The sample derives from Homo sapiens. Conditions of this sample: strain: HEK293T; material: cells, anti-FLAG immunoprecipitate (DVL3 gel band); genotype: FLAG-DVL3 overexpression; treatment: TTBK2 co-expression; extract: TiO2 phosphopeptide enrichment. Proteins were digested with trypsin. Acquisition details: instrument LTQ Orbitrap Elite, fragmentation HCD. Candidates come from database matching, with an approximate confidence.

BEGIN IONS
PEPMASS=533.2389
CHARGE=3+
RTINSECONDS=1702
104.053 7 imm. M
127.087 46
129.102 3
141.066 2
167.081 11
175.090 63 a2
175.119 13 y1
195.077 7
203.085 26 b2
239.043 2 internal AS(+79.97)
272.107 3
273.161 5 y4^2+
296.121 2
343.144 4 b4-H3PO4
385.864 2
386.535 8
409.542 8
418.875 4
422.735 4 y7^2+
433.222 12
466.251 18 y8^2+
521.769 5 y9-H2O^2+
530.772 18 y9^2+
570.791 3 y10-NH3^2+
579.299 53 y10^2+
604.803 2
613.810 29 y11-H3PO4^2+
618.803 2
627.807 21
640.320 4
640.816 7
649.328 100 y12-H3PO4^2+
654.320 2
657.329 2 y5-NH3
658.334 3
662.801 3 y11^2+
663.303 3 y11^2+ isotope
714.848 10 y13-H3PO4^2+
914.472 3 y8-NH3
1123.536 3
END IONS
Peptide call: AMAS(+79.97)PESGLEVRDR, near certain
Monoisotopic mass: 1596.6967 Da; Cleavages seen: 8 of 13; From protein: Segment polarity protein dishevelled homolog DVL-3 (DVL3, Q92997); Protein's organism: Homo sapiens; Measured neutral mass: 1596.695 Da